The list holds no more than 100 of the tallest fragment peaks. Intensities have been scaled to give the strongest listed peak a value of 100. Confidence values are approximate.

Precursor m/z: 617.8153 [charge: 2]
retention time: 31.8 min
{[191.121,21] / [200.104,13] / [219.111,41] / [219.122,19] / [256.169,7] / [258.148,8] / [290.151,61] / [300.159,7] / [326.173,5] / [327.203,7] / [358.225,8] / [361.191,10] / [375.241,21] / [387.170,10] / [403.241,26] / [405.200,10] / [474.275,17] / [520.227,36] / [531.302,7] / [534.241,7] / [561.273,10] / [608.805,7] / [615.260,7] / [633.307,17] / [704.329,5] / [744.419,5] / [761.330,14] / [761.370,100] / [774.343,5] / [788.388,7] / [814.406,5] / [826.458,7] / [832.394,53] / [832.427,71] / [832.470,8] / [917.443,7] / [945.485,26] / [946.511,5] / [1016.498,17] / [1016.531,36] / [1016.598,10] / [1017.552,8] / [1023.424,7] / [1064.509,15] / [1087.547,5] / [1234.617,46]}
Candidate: FAALAGAIDEEK (confidence 90%)
Modified residues: none
Formula: C55H87N13O19
Monoisotopic mass: 1233.6241 Da
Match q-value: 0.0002
Source protein: Delta-aminolevulinic acid dehydratase (hemB, P0ACB2)
Order not shown by the fragments: E10-K12
What each peak is:
191.121 a2
200.104 int. AGA
219.111 b2
258.148 y2-H2O
290.151 b3
327.203 int. AALA
375.241 a4
403.241 b4
405.200 y3
474.275 b5
520.227 y4
531.302 b6
608.805 prec-H2O 2+
633.307 y5
761.370 y7
814.406 y8-H2O
832.394 y8
945.485 y9
1016.531 y10
1087.547 y11

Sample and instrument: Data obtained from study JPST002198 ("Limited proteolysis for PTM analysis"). A mycobacterial DNA-binding protein with a long lysine-rich intrinsically disordered region was analysed for post-translational modifications by limited trypsin proteolysis. The native mycobacterial protein was compared with a recombinant version expressed in E. coli, which lacked the lysine methylation. Digestion was done with trypsin. Mass spectrometer: TripleTOF 5600.